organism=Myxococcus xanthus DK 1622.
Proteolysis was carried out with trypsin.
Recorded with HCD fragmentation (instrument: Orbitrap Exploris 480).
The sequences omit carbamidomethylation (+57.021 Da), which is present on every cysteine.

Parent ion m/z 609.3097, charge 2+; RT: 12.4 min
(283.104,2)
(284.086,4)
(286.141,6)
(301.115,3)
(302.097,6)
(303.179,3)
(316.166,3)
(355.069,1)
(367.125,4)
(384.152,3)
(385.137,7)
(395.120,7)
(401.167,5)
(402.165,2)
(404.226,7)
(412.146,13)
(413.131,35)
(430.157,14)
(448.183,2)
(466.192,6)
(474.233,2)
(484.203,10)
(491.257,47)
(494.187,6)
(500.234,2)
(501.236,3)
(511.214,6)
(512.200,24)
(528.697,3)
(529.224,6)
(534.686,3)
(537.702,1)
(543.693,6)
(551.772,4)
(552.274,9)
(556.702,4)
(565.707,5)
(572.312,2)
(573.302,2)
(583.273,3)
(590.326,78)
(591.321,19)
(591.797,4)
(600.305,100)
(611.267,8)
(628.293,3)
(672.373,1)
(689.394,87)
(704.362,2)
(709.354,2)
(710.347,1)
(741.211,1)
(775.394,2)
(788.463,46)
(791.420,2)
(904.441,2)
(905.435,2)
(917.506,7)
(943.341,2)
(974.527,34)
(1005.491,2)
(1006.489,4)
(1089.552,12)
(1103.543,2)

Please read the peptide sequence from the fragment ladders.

Neutral precursor mass: 1216.605 Da, from m/z 609.3097 at charge 2+.

Here is the y series, read from the C-terminus and starting from water plus a proton (19.018):
y2 303.179: +284.161 = perhaps Q + R (order unknown)
y3 404.226: +101.047 = T
y4 491.257: +87.031 = S
y5 590.326: +99.069 = V
y6 689.394: +99.068 = V
y7 788.463: +99.069 = V
y8 917.506: +129.043 = E
y9 974.527: +57.021 = G
y10 1089.552: +115.025 = D
MH+ - last y ion: 128.06 = Q

b-ion series, N-terminus onward, starting at 1.007 (a proton):
b(n) 301.115: +300.108 = perhaps H + Y, or N + W (order unknown)
b(n) 430.157: +129.042 = E
b(n) 529.224: +99.067 = V
b(n) 628.293: +99.069 = V

These steps get as far as QDGEVVVST[gap 284.161], leaving the gaps open.

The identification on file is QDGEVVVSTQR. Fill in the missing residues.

284.161 = QR (calculated 284.160)
The whole peptide comes to 1216.605 Da, against 1216.605 measured.

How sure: very strong, 99%
Peak labels: prec-H2O(2+) (600.31); y6 (689.39); y5 (590.33); y4 (491.26); y7 (788.46); b4-NH3 (413.13); y9 (974.53); b5-NH3 (512.20); b4 (430.16); b4-H2O (412.15); y10 (1089.55); b6-NH3 (611.27); y8 (917.51); y3 (404.23); b5 (529.22); b5-H2O (511.21); internal-GEV (286.14); internal-DGE (302.10); internal-DGEV (401.17); b3-NH3 (284.09); y2 (303.18); b3 (301.12); b6 (628.29); b3-H2O (283.10); a4 (402.17); y4-NH3 (474.23); y5-NH3 (573.30); b7-H2O (709.35); y5-H2O (572.31); y6-NH3 (672.37)